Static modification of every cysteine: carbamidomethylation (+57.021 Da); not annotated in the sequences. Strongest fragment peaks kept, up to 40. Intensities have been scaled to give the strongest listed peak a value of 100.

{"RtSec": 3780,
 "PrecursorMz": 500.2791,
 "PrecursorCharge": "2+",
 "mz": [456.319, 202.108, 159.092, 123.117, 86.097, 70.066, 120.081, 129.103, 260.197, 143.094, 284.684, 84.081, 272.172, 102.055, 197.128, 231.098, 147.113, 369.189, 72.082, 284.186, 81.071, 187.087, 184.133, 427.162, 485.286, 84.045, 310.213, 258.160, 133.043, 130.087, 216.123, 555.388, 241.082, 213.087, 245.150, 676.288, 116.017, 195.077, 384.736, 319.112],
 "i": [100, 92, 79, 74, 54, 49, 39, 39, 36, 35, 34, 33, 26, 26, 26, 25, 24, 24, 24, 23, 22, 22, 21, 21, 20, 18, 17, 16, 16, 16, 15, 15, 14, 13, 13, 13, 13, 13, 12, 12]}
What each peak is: immonium P (70.07); immonium V (72.08); immonium E-H2O (84.05); immonium K-NH3 (84.08); immonium L/I (86.10); a1 (102.06); y1-H2O (129.10); y1-NH3 (130.09); y1 (147.11); immonium W (159.09); int(VP) (197.13); a2 (231.10); b2-H2O (241.08); y2 (260.20); int(PVL) (310.21); b3-H2O (427.16); y4 (456.32); y5 (555.39)
Plausible peptides:
1. EEWVPVLK, 99%
Mods: none | Chemical formula: C48H74N10O13 | Theoretical neutral mass: 998.5437 Da | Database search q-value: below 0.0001 | Source protein: Ferredoxin component (Esi_0059_0038, D8LQ48) | Protein positions: 48-55 | Species: Ectocarpus siliculosus | Neutral mass: 998.544 Da

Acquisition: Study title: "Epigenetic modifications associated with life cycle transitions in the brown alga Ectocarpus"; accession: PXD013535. Organism of origin: Ectocarpus siliculosus. Conditions of this sample: strain: Ec32; material: histones from isolated nuclei; extract: acid-extracted histones, SDS-PAGE gel band, protease digest. Proteolytic enzyme: trypsin. The instrument in this experiment was Q Exactive HF-X; ions were fragmented by HCD.